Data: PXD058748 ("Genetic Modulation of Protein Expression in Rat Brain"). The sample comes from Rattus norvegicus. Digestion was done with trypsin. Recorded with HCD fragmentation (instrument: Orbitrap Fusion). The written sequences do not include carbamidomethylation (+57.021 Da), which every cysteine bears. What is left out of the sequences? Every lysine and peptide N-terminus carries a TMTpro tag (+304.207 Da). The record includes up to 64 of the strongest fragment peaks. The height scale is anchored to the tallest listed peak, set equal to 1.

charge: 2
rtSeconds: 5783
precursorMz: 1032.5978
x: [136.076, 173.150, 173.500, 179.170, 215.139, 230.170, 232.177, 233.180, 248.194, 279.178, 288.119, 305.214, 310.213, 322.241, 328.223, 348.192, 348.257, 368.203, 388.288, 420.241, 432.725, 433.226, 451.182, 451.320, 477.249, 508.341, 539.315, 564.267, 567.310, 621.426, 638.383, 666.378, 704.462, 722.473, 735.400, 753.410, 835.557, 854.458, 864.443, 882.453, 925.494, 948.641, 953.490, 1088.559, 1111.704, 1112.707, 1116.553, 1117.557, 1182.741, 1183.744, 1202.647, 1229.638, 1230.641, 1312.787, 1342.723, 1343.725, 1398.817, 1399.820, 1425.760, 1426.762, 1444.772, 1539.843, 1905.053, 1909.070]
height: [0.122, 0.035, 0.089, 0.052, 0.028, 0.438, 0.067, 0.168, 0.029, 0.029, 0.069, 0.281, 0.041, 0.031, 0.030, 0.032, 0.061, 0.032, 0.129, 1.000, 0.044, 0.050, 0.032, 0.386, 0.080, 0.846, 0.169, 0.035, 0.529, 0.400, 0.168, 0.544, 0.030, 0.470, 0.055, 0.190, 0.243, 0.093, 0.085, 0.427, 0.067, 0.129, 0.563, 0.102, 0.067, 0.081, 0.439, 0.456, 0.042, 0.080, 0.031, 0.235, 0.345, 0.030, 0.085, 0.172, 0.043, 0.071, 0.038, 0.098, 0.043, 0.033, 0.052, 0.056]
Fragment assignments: imm Y (136.076), int(LT) (215.139), int(SEA) (288.119), cleaved tag (305.214), int(LLT-H2O) (310.213), int(LLT) (328.223), int(AYL) (348.192), b1 (420.241), int(SEAY) (451.182), y1 (451.320), y2 (508.341), a2 (539.315), b2 (567.310), y3 (621.426), a3 (638.383), b3 (666.378), y4-H2O (704.462), y4 (722.473), b4-H2O (735.400), b4 (753.410), y5 (835.557), a5 (854.458), b5-H2O (864.443), b5 (882.453), a6 (925.494), y6 (948.641), b6 (953.490), a7 (1088.559), y7 (1111.704), y7 isotope (1112.707), b7 (1116.553), b7 isotope (1117.557), y8 (1182.741), b8 (1229.638), b8 isotope (1230.641), b9 (1342.723), y10 (1398.817), y10 isotope (1399.820), b10-H2O (1425.760)
Interpretation: DFVSEAYLLTLGK
Confidence: weak
Next best: DFVSEAYLITLGK (weak)
Leucine and isoleucine cannot be told apart here.